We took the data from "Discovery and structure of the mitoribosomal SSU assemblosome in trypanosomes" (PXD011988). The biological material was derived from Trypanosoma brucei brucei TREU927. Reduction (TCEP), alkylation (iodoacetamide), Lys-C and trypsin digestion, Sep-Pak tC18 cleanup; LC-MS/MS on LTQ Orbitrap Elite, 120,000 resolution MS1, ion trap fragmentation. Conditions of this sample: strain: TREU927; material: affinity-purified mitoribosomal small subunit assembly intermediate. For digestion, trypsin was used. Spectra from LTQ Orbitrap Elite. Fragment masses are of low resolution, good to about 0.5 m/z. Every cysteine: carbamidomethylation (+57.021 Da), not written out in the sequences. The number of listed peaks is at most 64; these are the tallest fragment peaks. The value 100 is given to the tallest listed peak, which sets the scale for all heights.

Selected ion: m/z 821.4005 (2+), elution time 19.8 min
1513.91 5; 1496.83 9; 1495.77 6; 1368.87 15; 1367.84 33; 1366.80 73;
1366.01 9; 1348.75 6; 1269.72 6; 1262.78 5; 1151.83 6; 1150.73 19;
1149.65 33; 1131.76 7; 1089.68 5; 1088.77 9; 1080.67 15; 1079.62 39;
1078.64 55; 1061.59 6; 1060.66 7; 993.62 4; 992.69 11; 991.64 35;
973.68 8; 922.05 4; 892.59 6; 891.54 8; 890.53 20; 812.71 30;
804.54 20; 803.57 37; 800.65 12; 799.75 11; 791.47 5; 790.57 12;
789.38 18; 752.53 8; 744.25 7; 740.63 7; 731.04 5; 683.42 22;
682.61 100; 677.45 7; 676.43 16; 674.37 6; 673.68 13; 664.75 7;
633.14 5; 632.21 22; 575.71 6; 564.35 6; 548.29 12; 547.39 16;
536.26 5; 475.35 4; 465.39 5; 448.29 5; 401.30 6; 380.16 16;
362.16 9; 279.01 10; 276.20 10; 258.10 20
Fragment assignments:
276.20	y2+
547.39	y4+
676.43	y5+
789.38	y6+
890.53	y7+
991.64	y8+
1078.64	y9+
1149.65	y10+
1262.78	y11+
632.21	y11++
682.61	y12++
380.16	b3+
564.35	b5+
752.53	b7+
1366.80	b12+
1495.77	b13+
973.68	y8-H2O+
1060.66	y9-H2O+
1131.76	y10-H2O+
673.68	y12-H2O++
731.04	y13-H2O++
362.16	b3-H2O+
475.35	b4-H2O+
1348.75	b12-H2O+
465.39	a4+
536.26	a5+
812.71	p-H2O++
677.45	y5+ isotope
790.57	y6+ isotope
891.54	y7+ isotope
992.69	y8+ isotope
1079.62	y9+ isotope
1150.73	y10+ isotope
1367.84	b12+ isotope
Candidate sequences:
* YDTLASTTLERDEK (99%)
Modifications: none | Theoretical neutral mass: 1640.7893 Da | Error: -1.8 ppm | Matched intensity: 69% | Bond coverage: 11 of 13 | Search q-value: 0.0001 | Taxon: Trypanosoma brucei | Observed mass: 1640.786 Da | Stretches of unproven order: Y1-D2, R11-D12